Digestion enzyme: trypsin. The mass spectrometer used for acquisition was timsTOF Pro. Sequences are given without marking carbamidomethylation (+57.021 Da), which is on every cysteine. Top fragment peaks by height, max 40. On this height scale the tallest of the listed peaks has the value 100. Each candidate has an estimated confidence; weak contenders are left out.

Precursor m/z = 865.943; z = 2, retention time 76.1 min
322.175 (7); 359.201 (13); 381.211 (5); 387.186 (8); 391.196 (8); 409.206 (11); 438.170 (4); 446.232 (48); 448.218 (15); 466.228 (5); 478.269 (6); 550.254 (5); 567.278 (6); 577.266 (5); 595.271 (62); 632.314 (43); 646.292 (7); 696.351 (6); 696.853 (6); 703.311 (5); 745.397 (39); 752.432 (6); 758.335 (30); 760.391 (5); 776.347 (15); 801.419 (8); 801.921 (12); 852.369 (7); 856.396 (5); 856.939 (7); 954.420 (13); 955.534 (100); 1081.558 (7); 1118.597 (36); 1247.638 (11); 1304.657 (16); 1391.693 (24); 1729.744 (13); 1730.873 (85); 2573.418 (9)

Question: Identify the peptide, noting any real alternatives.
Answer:
  EPISGEYPLLWSPSR: confident

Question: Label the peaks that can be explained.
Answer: 322.175 b3-H2O, 359.201 y3, 387.186 internal-ISGE, 409.206 b4-H2O, 446.232 y4, 466.228 b5-H2O, 478.269 y8++, 595.271 b6-H2O, 632.314 y5, 696.351 y12++, 696.853 y12++ isotope, 745.397 y6, 758.335 b7-H2O, 776.347 b7, 801.419 y14++, 801.921 y14++ isotope, 856.939 parent-H2O++, 955.534 y8, 1081.558 b10-H2O, 1118.597 y9, 1247.638 y10, 1304.657 y11, 1391.693 y12, 1730.873 parent

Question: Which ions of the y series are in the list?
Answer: y3, y4, y5, y6, y8, y9, y10, y11, y12 and y14.

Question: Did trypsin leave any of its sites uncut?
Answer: No missed cleavages.